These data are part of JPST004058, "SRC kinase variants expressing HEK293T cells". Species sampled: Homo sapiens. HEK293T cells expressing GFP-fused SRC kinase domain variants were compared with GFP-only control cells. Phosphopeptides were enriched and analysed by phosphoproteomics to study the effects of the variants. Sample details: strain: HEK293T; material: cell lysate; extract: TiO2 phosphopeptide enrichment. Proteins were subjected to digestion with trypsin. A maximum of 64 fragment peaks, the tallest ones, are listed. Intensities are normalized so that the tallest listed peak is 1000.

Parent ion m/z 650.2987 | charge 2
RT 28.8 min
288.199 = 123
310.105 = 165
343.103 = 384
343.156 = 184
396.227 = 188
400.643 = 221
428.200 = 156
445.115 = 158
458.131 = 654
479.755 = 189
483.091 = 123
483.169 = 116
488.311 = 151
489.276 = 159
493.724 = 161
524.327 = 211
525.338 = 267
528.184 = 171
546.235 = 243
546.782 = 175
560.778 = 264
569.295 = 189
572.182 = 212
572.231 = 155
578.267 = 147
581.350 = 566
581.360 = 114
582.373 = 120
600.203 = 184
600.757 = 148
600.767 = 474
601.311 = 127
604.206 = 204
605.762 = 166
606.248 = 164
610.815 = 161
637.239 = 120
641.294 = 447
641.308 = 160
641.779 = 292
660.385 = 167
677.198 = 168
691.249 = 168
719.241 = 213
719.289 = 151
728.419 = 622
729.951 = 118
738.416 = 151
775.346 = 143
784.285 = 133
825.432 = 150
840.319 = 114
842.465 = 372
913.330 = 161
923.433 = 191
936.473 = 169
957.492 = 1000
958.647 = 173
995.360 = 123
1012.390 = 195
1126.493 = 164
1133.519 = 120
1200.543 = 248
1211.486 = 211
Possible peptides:
  VY[+79.9663]DNFGHVIR (99%)
Modifications: phosphorylation on Y2 | Chemical formula: C56H83N16O18P | Theoretical neutral mass: 1298.5809 Da | Precursor mass error: +1.5 ppm | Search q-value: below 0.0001 | Protein: Regulator of telomere elongation helicase 1 (RTEL1, Q9NZ71) | Organism: Homo sapiens | Measured neutral mass: 1298.583 Da | Order not fixed by the main ion series: I9-R10
Fragment matches: 288.199 = y2, 524.327 = y4, 581.350 = y5, 728.419 = y6, 842.465 = y7, 957.492 = y8, 1200.543 = y9, 600.767 = y9(2+), 343.103 = b2, 458.131 = b3, 572.182 = b4, 719.241 = b5, 913.330 = b7, 1012.390 = b8, 825.432 = y7-NH3, 995.360 = b8-NH3, 691.249 = a5, 601.311 = parent-H3PO4(2+), 641.294 = parent-H2O(2+), 641.779 = parent-NH3(2+)